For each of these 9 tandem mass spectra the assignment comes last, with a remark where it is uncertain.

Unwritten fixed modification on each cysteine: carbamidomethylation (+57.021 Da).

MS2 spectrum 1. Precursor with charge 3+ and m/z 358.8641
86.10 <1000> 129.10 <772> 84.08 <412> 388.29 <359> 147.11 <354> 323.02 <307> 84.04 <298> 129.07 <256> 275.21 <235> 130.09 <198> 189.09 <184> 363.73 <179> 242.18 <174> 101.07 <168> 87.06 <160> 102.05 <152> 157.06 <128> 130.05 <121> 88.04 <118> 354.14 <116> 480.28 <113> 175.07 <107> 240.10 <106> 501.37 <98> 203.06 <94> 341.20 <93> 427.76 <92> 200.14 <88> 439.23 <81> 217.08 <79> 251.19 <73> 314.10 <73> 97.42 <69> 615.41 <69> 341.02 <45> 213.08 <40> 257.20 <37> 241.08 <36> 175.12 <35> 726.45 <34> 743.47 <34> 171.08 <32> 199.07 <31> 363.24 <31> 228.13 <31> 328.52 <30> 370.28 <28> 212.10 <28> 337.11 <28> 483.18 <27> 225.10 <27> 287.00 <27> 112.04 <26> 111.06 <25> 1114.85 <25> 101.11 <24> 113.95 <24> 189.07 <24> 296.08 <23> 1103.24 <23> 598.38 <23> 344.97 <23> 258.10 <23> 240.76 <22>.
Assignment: N(deam)SEQNILKK
ID confidence: 0.99
Modifications: deamidation on N1; Elemental formula: C45H79N13O17; Theoretical neutral mass: 1073.5717 Da; Bond coverage: 8 of 8; Stretches of unproven order: none
Interpreted peaks:
imm L/I 86.10
y1-H2O 129.10
imm K-NH3 84.08
y3 388.29
y1 147.11
imm E-H2O 84.04
y2 275.21
y1-NH3 130.09
int SE-CO 189.09
y6-NH3^2 363.73
int LK 242.18
imm Q 101.07
imm N 87.06
imm E 102.05
a1 88.04
y8^2 480.28
a2 175.07
int EQ-H2O 240.10
y4 501.37
b2 203.06
y7-H2O^2 427.76
int NI-CO 200.14
int SE 217.08
y4^2 251.19
b3-H2O 314.10
y5 615.41
y2-H2O 257.20
y6-NH3 726.45
y6 743.47
int SE-H2O 199.07
int NI 228.13
y3-H2O 370.28
imm K 101.11
int EQ 258.10

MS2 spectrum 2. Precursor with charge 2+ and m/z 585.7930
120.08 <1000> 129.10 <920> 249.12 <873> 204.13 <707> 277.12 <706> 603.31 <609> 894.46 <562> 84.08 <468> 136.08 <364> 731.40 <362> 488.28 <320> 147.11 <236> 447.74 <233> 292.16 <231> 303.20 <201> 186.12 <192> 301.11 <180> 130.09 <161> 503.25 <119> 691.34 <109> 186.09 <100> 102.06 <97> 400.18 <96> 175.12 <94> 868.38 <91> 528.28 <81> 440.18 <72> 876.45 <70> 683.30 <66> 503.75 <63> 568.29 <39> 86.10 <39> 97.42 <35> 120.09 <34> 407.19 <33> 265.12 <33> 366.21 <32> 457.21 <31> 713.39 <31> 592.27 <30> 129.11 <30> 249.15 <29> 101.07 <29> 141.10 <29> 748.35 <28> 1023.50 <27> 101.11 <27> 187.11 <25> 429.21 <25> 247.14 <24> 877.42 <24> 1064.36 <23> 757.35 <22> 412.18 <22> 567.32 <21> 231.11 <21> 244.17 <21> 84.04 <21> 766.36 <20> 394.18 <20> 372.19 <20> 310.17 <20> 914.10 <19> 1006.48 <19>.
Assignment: FEYKN(deam)GQVGK
ID confidence: 0.99
Modifications: deamidation on N5; Elemental formula: C53H79N13O17; Theoretical neutral mass: 1169.5717 Da; Bond coverage: 8 of 9; Stretches of unproven order: G6-Q7
Interpreted peaks:
imm F 120.08
y1-H2O 129.10
a2 249.12
y2 204.13
b2 277.12
y6 603.31
y8 894.46
imm K-NH3 84.08
imm Y 136.08
y7 731.40
y5 488.28
y1 147.11
y8^2 447.74
int YK 292.16
y3 303.20
y2-H2O 186.12
int N(deam)GQ 301.11
y1-NH3 130.09
y9-H2O^2 503.25
int GQ 186.09
imm E 102.06
int N(deam)GQV 400.18
b7 868.38
b3 440.18
b5 683.30
y9-H2O^2 iso1 503.75
int YKN(deam) 407.19
y7^2 366.21
imm Q 101.07
y9 1023.50
imm K 101.11
y2-NH3 187.11
int KN(deam)GQ 429.21
a3 412.18
imm E-H2O 84.04

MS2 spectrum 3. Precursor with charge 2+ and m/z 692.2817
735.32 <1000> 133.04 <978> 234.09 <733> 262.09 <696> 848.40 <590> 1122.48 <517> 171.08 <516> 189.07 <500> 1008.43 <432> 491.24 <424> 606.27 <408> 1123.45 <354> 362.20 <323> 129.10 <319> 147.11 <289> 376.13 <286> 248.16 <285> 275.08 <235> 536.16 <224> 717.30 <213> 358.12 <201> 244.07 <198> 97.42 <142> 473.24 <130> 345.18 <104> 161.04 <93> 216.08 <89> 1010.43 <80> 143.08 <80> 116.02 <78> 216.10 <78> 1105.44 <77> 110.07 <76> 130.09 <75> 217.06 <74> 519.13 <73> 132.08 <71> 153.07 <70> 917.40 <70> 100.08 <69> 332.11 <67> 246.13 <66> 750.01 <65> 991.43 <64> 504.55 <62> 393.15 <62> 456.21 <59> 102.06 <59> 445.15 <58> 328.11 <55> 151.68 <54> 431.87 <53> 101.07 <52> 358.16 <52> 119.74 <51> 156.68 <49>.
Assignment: CTNCIEDENTK
ID confidence: 0.99
Modifications: only the fixed ones; Elemental formula: C52H86N16O24S2; Theoretical neutral mass: 1382.5442 Da; Bond coverage: 9 of 10; Stretches of unproven order: C1-T2
Interpreted peaks:
y6 735.32
a1 133.04
a2 234.09
b2 262.09
y7 848.40
y9 1122.48
y8 1008.43
y4 491.24
y5 606.27
y3 362.20
y1-H2O 129.10
y1 147.11
b3 376.13
y2 248.16
int NC 275.08
b4 536.16
y6-H2O 717.30
b3-H2O 358.12
b2-H2O 244.07
y4-H2O 473.24
y3-NH3 345.18
int TN 216.10
y9-NH3 1105.44
y1-NH3 130.09
b4-NH3 519.13
imm E 102.06
int IED 358.16

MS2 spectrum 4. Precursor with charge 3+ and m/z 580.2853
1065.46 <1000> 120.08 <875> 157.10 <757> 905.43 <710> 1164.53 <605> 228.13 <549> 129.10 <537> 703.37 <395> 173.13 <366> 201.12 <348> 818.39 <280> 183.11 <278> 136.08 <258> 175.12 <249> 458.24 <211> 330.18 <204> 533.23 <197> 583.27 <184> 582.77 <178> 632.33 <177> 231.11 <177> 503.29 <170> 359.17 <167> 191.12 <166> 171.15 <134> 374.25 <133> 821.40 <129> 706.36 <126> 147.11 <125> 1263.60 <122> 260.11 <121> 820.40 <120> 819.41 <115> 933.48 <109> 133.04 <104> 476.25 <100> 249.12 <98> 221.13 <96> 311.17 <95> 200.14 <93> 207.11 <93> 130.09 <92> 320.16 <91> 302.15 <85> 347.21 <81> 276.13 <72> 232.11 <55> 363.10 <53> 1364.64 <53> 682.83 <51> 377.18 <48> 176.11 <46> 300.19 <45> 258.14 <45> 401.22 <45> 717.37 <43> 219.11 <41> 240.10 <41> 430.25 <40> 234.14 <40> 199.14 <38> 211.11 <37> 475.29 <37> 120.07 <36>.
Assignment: VGAFTVVCSDAEEAKR
ID confidence: 0.99
Modifications: only the fixed ones; Elemental formula: C73H119N21O26S; Theoretical neutral mass: 1737.8356 Da; Bond coverage: 13 of 15; Protein's organism: Xenopus tropicalis; Stretches of unproven order: V1-G2, A14-K15
Interpreted peaks:
y9 1065.46
imm F 120.08
b2 157.10
y8 905.43
y10 1164.53
b3 228.13
a2 129.10
y6 703.37
int TV-CO 173.13
int TV 201.12
y7 818.39
int TV-H2O 183.11
y1 175.12
b5-H2O 458.24
y9^2 533.23
y10^2 iso1 583.27
y10^2 582.77
y5 632.33
int FT-H2O 231.11
y4 503.29
int VVC 359.17
int AF-CO 191.12
int VV-CO 171.15
y3 374.25
y11 1263.60
int VC 260.11
y7 iso2 820.40
y7 iso1 819.41
imm C(cam) 133.04
b5 476.25
int FT 249.12
int FT-CO 221.13
a3 200.14
int AFT 320.16
int AFT-H2O 302.15
int GAF 276.13
int VC-CO 232.11
int CSD 363.10
y12 1364.64
y12^2 682.83
int GAFT 377.18
int TVV 300.19
int AF 219.11
int VV 199.14

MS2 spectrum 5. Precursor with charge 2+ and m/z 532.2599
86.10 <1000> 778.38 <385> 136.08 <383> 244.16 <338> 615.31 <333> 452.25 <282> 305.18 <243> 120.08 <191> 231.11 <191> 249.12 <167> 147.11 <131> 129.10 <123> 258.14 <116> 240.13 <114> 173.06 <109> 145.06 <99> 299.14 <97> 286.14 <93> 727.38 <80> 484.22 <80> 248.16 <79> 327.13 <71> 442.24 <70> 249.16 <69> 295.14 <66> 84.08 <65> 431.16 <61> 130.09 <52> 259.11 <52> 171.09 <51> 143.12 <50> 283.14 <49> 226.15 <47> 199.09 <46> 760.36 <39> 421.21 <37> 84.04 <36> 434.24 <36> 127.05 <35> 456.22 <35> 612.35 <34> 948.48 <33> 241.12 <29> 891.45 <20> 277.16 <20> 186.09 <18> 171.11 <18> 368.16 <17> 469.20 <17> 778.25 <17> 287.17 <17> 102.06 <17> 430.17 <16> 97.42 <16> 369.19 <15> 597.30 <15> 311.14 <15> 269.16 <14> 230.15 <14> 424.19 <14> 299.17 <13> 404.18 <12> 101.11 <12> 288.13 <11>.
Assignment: N(deam)GLYYFGTK
ID confidence: 0.99
Modifications: deamidation on N1; Elemental formula: C51H70N10O15; Theoretical neutral mass: 1062.5022 Da; Bond coverage: 8 of 8; Stretches of unproven order: none
Interpreted peaks:
imm L/I 86.10
y6 778.38
imm Y 136.08
y5 615.31
y4 452.25
y3 305.18
imm F 120.08
y1 147.11
y1-H2O 129.10
a3 258.14
b2 173.06
a2 145.06
int YY-CO 299.14
b3 286.14
y2 248.16
int YY 327.13
int LY-CO 249.16
imm K-NH3 84.08
y1-NH3 130.09
int GL-CO 143.12
int YF-CO 283.14
y4-H2O 434.24
y8 948.48
int LY 277.16
int GL 171.11
int YFG 368.16
int YFGT 469.20
y3-H2O 287.17
y5-H2O 597.30
int YF 311.14
y2-H2O 230.15
imm K 101.11

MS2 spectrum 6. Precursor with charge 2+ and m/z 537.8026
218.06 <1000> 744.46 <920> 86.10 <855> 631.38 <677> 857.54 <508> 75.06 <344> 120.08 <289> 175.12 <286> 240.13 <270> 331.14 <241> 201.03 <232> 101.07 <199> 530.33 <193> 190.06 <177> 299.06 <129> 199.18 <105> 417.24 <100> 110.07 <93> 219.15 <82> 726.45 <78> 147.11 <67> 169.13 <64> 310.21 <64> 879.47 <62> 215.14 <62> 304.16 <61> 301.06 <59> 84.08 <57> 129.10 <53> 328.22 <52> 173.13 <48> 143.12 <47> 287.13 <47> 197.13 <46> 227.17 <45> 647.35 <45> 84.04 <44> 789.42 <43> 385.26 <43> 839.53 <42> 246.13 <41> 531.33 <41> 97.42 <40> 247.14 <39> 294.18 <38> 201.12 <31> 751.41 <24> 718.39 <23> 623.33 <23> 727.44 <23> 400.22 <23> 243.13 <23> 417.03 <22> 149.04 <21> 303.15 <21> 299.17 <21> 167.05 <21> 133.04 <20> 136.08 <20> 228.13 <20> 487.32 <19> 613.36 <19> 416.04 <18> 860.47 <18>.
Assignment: GCILTLIER
ID confidence: 0.99
Modifications: only the fixed ones; Elemental formula: C46H83N13O14S; Theoretical neutral mass: 1073.5903 Da; Bond coverage: 7 of 8; Protein's organism: Xenopus tropicalis; Stretches of unproven order: G1-C2
Interpreted peaks:
b2 218.06
y6 744.46
imm L/I 86.10
y5 631.38
y7 857.54
y1 175.12
b3 331.14
y4 530.33
a2 190.06
int IL-CO 199.18
y3 417.24
y6-H2O 726.45
int ILT-H2O 310.21
int LT 215.14
y2 304.16
int ILT 328.22
y2-NH3 287.13
int LT-H2O 197.13
int IL 227.17
imm E-H2O 84.04
y7-H2O 839.53
y4 iso1 531.33
y6-NH3 727.44
y3-NH3 400.22
int IE 243.13
a3 303.15
imm C(cam) 133.04
y5-H2O 613.36

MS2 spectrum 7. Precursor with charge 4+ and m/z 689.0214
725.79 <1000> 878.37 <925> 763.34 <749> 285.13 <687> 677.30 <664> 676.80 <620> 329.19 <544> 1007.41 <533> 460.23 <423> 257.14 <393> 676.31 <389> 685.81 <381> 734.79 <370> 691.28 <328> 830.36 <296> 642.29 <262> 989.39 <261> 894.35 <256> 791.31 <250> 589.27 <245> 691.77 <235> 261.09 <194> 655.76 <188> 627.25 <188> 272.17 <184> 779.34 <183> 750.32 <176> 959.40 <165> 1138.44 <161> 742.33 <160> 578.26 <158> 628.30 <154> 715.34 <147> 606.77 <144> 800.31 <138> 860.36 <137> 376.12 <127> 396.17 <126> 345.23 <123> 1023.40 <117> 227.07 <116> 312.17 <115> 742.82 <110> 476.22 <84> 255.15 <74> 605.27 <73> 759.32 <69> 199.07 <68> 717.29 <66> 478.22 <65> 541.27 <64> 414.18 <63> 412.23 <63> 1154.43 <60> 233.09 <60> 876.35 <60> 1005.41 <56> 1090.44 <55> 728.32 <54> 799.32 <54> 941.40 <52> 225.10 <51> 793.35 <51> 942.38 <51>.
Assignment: HFES(ph)TGRASAEGASM(ox)MEDSSEMGPR
ID confidence: 0.50
Also possible: HFES(ph)TGRASAEGASMM(ox)EDSSEMGPR, probability 0.25; HFESTGRAS(ph)AEGASM(ox)MEDSSEMGPR, probability 0.15; HFEST(ph)GRASAEGASM(ox)MEDSSEMGPR, probability 0.10
Localization is not certain.
Interpreted peaks (best match):
b14-H2O^2 725.79
y8 878.37
y7 763.34
b2 285.13
y3 329.19
y9 1007.41
y4 460.23
a2 257.14
y6 676.31
b14-H3PO4^2 685.81
b14^2 734.79
b13^2 691.28
b13-H3PO4^2 642.29
y9-H2O 989.39
y17^2 894.35
y5 589.27
b13^2 iso1 691.77
int ME 261.09
b12^2 655.76
b11^2 627.25
y2 272.17
y10 1138.44
b11-H3PO4^2 578.26
b12-H3PO4^2 606.77
y8-H2O 860.36
int MED 376.12
b3-H2O 396.17
y3-NH3 312.17
y2-NH3 255.15
b15-H3PO4^2 759.32
b9-H3PO4^2 478.22
b3 414.18
int ME-CO 233.09

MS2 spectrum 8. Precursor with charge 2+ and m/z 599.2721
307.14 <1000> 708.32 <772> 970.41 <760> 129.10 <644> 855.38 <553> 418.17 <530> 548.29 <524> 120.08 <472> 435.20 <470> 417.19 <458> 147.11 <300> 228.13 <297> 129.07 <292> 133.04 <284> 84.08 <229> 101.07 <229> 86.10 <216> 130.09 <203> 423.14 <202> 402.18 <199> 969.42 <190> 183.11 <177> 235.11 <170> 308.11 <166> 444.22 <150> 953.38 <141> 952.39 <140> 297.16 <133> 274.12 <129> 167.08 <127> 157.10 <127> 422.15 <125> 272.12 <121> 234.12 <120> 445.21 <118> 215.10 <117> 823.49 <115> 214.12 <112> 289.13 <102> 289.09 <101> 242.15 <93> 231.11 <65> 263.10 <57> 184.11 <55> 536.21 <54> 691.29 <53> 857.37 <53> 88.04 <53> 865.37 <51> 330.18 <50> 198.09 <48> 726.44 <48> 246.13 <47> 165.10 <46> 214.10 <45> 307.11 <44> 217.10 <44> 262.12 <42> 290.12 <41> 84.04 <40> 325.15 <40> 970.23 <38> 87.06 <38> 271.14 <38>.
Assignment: AGVN(deam)FCIQCK
ID confidence: 0.99
Modifications: deamidation on N4; Elemental formula: C50H80N14O16S2; Theoretical neutral mass: 1196.5318 Da; Bond coverage: 8 of 9; Stretches of unproven order: A1-G2
Interpreted peaks:
y2 307.14
y5 708.32
y7 970.41
y1-H2O 129.10
y6 855.38
y3-NH3 418.17
y4 548.29
imm F 120.08
y3 435.20
y3-H2O 417.19
y1 147.11
b3 228.13
b2 129.07
imm C(cam) 133.04
imm K-NH3 84.08
a2 101.07
imm L/I 86.10
y1-NH3 130.09
int N(deam)FC 423.14
int CIQ 402.18
int N(deam)F-CO 235.11
int FC 308.11
y7-NH3 953.38
int CI 274.12
int GV 157.10
int GVN(deam) 272.12
int VN(deam) 215.10
y2-H2O 289.13
int QC 289.09
int IQ 242.15
int N(deam)F 263.10
int N(deam)FCI 536.21
y5-NH3 691.29
int CI-CO 246.13
y2-NH3 290.12
imm Q-NH3 84.04
b4-H2O 325.15

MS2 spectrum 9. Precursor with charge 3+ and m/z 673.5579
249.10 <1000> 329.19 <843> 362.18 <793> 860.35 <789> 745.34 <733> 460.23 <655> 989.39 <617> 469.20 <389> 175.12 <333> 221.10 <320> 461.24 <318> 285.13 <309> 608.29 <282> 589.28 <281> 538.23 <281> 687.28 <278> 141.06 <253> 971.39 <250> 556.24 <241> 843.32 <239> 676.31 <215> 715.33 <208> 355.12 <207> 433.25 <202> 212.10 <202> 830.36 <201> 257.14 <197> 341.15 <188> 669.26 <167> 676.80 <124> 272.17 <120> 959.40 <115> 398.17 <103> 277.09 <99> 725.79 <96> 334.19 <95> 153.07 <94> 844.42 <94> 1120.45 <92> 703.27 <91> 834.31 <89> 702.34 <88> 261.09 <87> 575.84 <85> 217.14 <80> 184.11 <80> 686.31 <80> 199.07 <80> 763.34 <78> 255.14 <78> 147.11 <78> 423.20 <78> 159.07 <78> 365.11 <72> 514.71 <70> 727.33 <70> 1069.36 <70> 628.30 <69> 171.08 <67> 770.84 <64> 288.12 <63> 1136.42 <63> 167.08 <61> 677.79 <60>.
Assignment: AS(ph)AEGASMM(ox)EDS(ph)SEMGPR
ID confidence: 0.60
Also possible: AS(ph)AEGASM(ox)MEDS(ph)SEMGPR, probability 0.25; ASAEGAS(ph)MM(ox)EDS(ph)SEMGPR, probability 0.05
Localization is not certain.
Interpreted peaks (best match):
y3 329.19
y8-H3PO4 860.35
y7-H3PO4 745.34
y4 460.23
y9-H3PO4 989.39
b6-H3PO4 469.20
y1 175.12
y4 iso1 461.24
y5 589.28
b8-H3PO4 687.28
b2-H3PO4 141.06
b7-H3PO4 556.24
y7 843.32
y6 676.31
b3-H3PO4 212.10
b4-H3PO4 341.15
y2 272.17
b5-H3PO4 398.17
int M(ox)E 277.09
b9-H3PO4 834.31
int EM 261.09
y2-NH3 255.14
int AS 159.07
y9-H2O 1069.36
y10-H3PO4 1136.42

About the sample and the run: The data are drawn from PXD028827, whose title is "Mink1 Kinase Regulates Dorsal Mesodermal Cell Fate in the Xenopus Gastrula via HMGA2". Organism: Xenopus tropicalis. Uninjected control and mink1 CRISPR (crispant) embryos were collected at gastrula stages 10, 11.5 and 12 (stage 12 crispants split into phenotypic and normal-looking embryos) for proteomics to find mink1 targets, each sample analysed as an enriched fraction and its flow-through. Embryos lysed in RIPA buffer with protease and phosphatase inhibitors, soluble fraction kept, Bradford quantification; peptides split into enriched and flow-through fractions; LC-MS/MS on Orbitrap. The instrument was LTQ Orbitrap Elite.